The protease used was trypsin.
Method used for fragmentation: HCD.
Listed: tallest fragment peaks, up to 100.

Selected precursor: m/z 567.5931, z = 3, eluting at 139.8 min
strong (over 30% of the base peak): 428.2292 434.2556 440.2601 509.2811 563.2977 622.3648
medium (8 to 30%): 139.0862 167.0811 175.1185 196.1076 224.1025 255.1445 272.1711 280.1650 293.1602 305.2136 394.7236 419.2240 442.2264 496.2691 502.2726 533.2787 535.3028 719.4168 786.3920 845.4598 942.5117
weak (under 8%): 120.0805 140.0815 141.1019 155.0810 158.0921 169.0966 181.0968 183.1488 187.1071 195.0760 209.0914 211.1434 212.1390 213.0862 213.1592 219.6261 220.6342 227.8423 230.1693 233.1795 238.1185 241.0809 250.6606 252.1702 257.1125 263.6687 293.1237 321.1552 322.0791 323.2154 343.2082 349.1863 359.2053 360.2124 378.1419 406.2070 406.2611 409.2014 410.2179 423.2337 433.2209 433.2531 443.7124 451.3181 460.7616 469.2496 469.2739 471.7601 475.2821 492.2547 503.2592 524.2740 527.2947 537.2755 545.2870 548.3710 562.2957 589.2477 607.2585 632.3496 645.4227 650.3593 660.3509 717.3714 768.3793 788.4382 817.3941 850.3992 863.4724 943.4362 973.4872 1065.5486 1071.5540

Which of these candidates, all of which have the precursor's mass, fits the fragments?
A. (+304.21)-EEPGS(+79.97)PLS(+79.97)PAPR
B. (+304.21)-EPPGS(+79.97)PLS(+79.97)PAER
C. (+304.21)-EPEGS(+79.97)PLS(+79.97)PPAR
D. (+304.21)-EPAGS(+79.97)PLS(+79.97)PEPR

A
Match counts for b and y ions: 12 for A, 2 for B, 10 for C and 3 for D.

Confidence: very strong
Marked peaks:
141.1019: int. PA-CO
155.0810: int. PG
158.0921: y1-NH3
169.0966: int. PA
175.1185: y1
183.1488: int. PL-CO
211.1434: int. PL
220.6342: y4²⁺
255.1445: y2-NH3
272.1711: y2
305.2136: intact tag
322.0791: int. PGS(+79.97)
343.2082: y3
360.2124: y7-H3PO4²⁺
378.1419: int. S(+79.97)PL
406.2611: a1
409.2014: y7²⁺
423.2337: y4-NH3
434.2556: b1
440.2601: y4
443.7124: y8-H3PO4²⁺
509.2811: y5-H3PO4
535.3028: a2
545.2870: b2-H2O
563.2977: b2
589.2477: y5-H2O
607.2585: y5
622.3648: y6-H3PO4
632.3496: a3
660.3509: b3
717.3714: b4
719.4168: y7-H3PO4
786.3920: b5-H3PO4
817.3941: y7
943.4362: y9-H3PO4